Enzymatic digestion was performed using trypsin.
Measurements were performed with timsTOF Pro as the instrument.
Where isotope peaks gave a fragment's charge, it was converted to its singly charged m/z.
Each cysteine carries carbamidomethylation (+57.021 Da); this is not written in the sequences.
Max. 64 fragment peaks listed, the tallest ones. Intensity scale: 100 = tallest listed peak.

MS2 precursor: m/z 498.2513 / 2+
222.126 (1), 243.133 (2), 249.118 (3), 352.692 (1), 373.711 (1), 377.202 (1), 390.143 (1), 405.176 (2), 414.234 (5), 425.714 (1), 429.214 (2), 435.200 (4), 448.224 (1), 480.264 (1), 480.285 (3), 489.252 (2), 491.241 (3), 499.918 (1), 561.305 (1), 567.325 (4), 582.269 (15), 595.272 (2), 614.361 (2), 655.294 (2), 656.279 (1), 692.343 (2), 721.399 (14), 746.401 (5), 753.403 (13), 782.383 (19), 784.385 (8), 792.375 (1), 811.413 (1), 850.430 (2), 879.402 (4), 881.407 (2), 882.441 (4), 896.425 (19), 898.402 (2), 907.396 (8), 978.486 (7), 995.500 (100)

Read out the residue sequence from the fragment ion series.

In neutral form, the 2+ precursor at m/z 498.2513 has a mass of 994.488 Da.

Take water plus a proton (19.018) as the start and read the y series from the C-terminus:
y ion 435.200: +416.182 = an open gap
y ion 582.269: +147.069 = F
y ion 782.383: +200.114 = a gap, perhaps L/I + S, or T + V
y ion 896.425: +114.042 = N
Delta (MH+ - last y): 99.07 = V

The b series is read from the N-terminus and starts from a proton (1.007):
b ion 414.234: +413.227 = an open gap
b ion 561.305: +147.071 = F
b ion 692.343: +131.038 = M
From the last b ion up to MH+ less water: 285.14 = a gap, perhaps E + R, or V + W

Sequence with mass gaps: VN[gap 200.114]FM[gap 285.14].

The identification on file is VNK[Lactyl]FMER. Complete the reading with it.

200.114: K[Lactyl], 200.116 by calculation
285.14: ER, 285.144 by calculation
The whole peptide comes to 994.491 Da, against 994.488 measured.

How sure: probable, 90%
Ions assigned: 414.234 b3+; 435.200 y3+; 489.252 parent-H2O++; 561.305 b4+; 582.269 y4+; 692.343 b5+; 782.383 y5+; 879.402 y6-NH3+; 896.425 y6+; 995.500 parent+